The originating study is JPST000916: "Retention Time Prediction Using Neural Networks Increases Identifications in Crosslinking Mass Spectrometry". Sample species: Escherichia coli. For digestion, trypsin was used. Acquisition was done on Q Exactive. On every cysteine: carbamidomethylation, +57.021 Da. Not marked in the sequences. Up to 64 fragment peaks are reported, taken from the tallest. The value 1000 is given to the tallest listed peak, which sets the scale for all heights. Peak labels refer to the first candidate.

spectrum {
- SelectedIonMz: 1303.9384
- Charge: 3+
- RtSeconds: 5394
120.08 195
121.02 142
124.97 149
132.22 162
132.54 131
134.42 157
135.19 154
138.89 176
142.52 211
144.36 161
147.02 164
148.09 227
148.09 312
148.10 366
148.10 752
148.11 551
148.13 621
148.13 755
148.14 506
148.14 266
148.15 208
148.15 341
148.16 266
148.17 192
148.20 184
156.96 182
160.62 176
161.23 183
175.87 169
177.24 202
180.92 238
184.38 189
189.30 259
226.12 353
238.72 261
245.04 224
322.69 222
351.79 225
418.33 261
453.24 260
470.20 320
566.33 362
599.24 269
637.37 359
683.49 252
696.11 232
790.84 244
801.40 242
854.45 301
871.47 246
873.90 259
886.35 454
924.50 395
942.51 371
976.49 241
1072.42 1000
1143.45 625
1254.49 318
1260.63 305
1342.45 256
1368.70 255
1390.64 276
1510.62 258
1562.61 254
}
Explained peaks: 120.08 -> imm(F); 453.24 -> int(PQLN); 470.20 -> y4+; 566.33 -> int(PQLNL); 599.24 -> y5+; 637.37 -> int(PQLNLA); 854.45 -> b8-NH3+; 871.47 -> b8+; 886.35 -> y8+; 924.50 -> b9-H2O+; 942.51 -> b9+; 1072.42 -> y10+; 1143.45 -> y11+; 1254.49 -> y12-NH3+
Interpretation: GTFPQLNLAPVNFDALFM(ox)NYLQQQAGEGTEEHQDA (confidence 60%); something unlisted (confidence 40%)
Neutral mass: 3908.793 Da